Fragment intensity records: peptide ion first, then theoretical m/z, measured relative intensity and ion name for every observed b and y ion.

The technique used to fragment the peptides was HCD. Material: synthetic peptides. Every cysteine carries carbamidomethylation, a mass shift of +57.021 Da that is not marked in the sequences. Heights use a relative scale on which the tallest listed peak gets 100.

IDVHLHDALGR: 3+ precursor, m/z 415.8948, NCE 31
175.119	100	y1
229.118	23	b2
232.140	19	y2
328.187	12	b3
345.224	12	y3
358.198	3	b6(2+)
391.219	2	y7(2+)
415.711	70	b7(2+)
459.749	36	y8(2+)
465.246	24	b4
509.283	28	y9(2+)
531.289	31	y5
566.797	56	y10(2+)
578.330	2	b5
668.347	37	y6
781.432	28	y7

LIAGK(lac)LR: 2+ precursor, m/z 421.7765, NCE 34
175.119	10	y1
227.175	12	b2
288.203	2	y2
298.213	1	b3
308.692	1	y5(2+)
488.319	1	y3
545.341	9	y4
616.378	100	y5
729.462	16	y6

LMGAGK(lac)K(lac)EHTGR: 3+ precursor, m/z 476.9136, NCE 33
175.119	100	y1
232.140	20	y2
245.132	10	b2
302.153	4	b3
333.188	30	y3
400.206	9	y6(2+)
470.247	33	y4
500.265	11	y7(2+)
528.775	36	y8(2+)
592.805	53	y10(2+)
599.290	49	y5
599.300	49	b10(2+)
630.328	15	b6
658.325	26	y11(2+)
799.406	63	y6
999.522	8	y7
1056.543	25	y8

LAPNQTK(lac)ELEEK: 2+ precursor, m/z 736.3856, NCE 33
147.113	27	y1
185.128	7	b2
276.155	17	y2
405.198	8	y3
518.282	14	y4
538.777	2	y8(2+)
595.799	3	y9(2+)
644.325	100	y10(2+)
647.325	19	y5
679.844	6	y11(2+)
847.441	21	y6
948.488	33	y7
1076.547	23	y8
1190.590	31	y9
1287.643	25	y10
1358.680	1	y11

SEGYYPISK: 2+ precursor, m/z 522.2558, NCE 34
147.113	47	y1
217.082	42	b2
234.145	38	y2
274.103	17	b3
347.229	5	y3
444.282	100	y4
607.345	32	y5
770.408	6	y6
827.430	64	y7